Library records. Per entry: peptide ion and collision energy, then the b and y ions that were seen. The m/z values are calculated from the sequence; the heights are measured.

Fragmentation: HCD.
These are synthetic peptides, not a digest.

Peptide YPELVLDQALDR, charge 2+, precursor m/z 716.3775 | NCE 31
175.119(20.0) [y1+] / 261.123(23.0) [b2+] / 290.146(5.0) [y2+]
390.166(36.0) [b3+] / 403.230(5.0) [y3+] / 474.267(9.0) [y4+]
503.250(20.0) [b4+] / 586.320(2.0) [y10++] / 602.326(42.0) [y5+]
634.846(51.0) [y11++] / 715.403(4.0) [b6+] / 717.353(49.0) [y6+]
830.429(100.0) [b7+] / 929.505(70.0) [y8+] / 1029.525(1.0) [b9+]
1042.589(40.0) [y9+] / 1171.632(39.0) [y10+] / 1268.684(8.0) [y11+]

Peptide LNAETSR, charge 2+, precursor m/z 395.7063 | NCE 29
175.119(10.0) [y1+] / 228.134(28.0) [b2+] / 262.151(6.0) [y2+]
282.143(3.0) [y5++] / 299.171(3.0) [b3+] / 363.199(53.0) [y3+]
492.241(29.0) [y4+] / 563.278(100.0) [y5+] / 677.321(68.0) [y6+]

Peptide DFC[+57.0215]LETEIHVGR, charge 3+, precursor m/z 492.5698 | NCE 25
175.119(3.0) [y1+] / 232.140(12.0) [y2+] / 234.638(3.0) [y4++]
263.103(20.0) [b2+] / 291.180(8.0) [y5++] / 331.209(12.0) [y3+]
355.701(2.0) [y6++] / 406.225(23.0) [y7++] / 423.133(19.0) [b3+]
468.268(23.0) [y4+] / 470.746(35.0) [y8++] / 527.288(69.0) [y9++]
581.352(11.0) [y5+] / 607.303(100.0) [y10++] / 710.394(8.0) [y6+]
811.442(24.0) [y7+] / 940.485(21.0) [y8+]

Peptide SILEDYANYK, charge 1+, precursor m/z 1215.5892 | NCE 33
147.113(16.0) [y1+] / 201.123(46.0) [b2+] / 310.176(41.0) [y2+]
314.207(39.0) [b3+] / 424.219(91.0) [y3+] / 443.250(18.0) [b4+]
495.256(100.0) [y4+] / 558.277(45.0) [b5+] / 658.320(90.0) [y5+]
721.340(20.0) [b6+] / 773.346(49.0) [y6+] / 792.377(22.0) [b7+]
902.389(26.0) [y7+] / 906.420(10.0) [b8+] / 1015.473(27.0) [y8+]
1069.484(13.0) [b9+]

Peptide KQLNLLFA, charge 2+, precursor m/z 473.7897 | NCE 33
237.123(85.0) [y2+] / 242.648(2.0) [b4++] / 257.161(5.0) [b2+]
299.190(2.0) [b5++] / 370.245(12.0) [b3+] / 484.288(26.0) [b4+]
597.372(100.0) [b5+] / 710.456(64.0) [b6+] / 857.524(4.0) [b7+]